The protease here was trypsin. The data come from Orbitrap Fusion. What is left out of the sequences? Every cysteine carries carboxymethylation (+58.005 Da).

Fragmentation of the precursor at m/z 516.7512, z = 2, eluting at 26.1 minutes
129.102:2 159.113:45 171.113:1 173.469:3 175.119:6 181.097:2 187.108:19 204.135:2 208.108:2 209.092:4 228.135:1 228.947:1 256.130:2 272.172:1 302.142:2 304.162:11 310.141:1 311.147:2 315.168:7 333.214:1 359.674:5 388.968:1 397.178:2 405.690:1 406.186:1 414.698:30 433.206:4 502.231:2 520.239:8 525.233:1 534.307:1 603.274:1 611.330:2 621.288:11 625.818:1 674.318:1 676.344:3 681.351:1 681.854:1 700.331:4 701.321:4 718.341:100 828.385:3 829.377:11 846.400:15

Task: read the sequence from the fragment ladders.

The precursor ion at m/z 516.7512 carries charge 2+, so its neutral mass is 1031.488 Da.

The y series goes from the C-terminus, and its starting value is water plus a proton (19.018):
y1 175.119: +156.101 = R
y2 304.162: +129.043 = E
y3 433.206: +129.044 = E
y4 520.239: +87.033 = S
y5 621.288: +101.049 = T
y6 718.341: +97.053 = P
y7 846.400: +128.059 = Q
From the last y ion up to MH+: 186.10 = a gap that may be W, or S + V (this step gives no order)

The b series is read from the N-terminus and starts from a proton (1.007):
b2 187.108: +186.101 = a gap that may be S + V (this step gives no order)
b3 315.168: +128.060 = Q

So far the sequence reads {186.101}QPTSEER, with masses in place of the unread parts.

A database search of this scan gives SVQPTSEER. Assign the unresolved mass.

The gap of 186.101 is SV, calculated 186.100.
Calculated mass 1031.488 Da; observed 1031.488 Da.

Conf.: 99%
Assignments:
y6 718.341
a2 159.113
y7-H2O²⁺ 414.698
b2 187.108
y7 846.400
y5 621.288
y2 304.162
y7-NH3 829.377
y4 520.239
b3 315.168
y1 175.119
y6²⁺ 359.674
y6-NH3 701.321
y6-H2O 700.331
y3 433.206
y7-H2O 828.385
y4-H2O 502.231
y5²⁺ 311.147
y5-H2O²⁺ 302.142
internal-VQ 228.135
y5-H2O 603.274